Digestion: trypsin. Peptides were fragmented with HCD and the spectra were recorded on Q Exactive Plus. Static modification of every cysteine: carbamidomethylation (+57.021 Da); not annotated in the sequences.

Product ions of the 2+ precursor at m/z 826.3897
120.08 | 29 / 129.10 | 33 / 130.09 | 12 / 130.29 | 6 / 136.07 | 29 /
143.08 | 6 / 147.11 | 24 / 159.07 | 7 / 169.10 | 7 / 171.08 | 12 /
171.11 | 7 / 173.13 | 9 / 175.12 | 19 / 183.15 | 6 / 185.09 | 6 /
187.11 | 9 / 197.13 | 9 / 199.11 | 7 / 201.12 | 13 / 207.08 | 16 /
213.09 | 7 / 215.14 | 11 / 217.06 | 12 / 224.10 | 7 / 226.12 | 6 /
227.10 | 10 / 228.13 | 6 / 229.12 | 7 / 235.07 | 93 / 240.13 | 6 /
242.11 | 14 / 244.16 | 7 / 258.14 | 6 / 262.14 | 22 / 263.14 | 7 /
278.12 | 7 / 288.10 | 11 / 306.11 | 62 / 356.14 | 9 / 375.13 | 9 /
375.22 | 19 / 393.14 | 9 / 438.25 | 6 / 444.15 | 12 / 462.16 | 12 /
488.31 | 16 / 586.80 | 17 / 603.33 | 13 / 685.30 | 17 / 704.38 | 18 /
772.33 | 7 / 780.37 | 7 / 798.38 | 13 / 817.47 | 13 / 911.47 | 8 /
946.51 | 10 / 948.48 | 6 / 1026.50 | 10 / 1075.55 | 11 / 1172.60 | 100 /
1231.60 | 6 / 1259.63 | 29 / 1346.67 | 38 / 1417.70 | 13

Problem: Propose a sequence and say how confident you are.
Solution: M(ox)SASSPEELTN(deam)IIDK
Assignment confidence: 99%

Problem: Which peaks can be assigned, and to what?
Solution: 147.11 y1, 262.14 y2, 375.22 y3, 488.31 y4, 603.33 y5, 704.38 y6, 946.51 y8, 1075.55 y9, 1172.60 y10, 586.80 y10(2+), 1259.63 y11, 1346.67 y12, 1417.70 y13, 235.07 b2, 306.11 b3, 393.14 b4, 129.10 y1-H2O, 130.09 y1-NH3, 171.08 b2-CH4SO, 217.06 b2-H2O, 242.11 b3-CH4SO, 288.10 b3-H2O, 375.13 b4-H2O, 462.16 b5-H2O, 207.08 a2, 278.12 a3, 159.07 internal SA, 185.09 internal SP, 197.13 internal LT-H2O, 199.11 internal PE-CO, 201.12 internal N(deam)I-CO, 215.14 internal LT, 227.10 internal PE, 229.12 internal N(deam)I, 356.14 internal PEE, 685.30 internal PEELTN(deam)

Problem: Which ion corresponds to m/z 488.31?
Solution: Identity of m/z 488.31: y4 - the last 4 residues (IIDK), charge 1+.

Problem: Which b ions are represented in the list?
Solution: b2, b3 and b4.

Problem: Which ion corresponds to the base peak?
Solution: The ion y10 accounts for m/z 1172.60: the last 10 residues (PEELTNIIDK), charge 1+.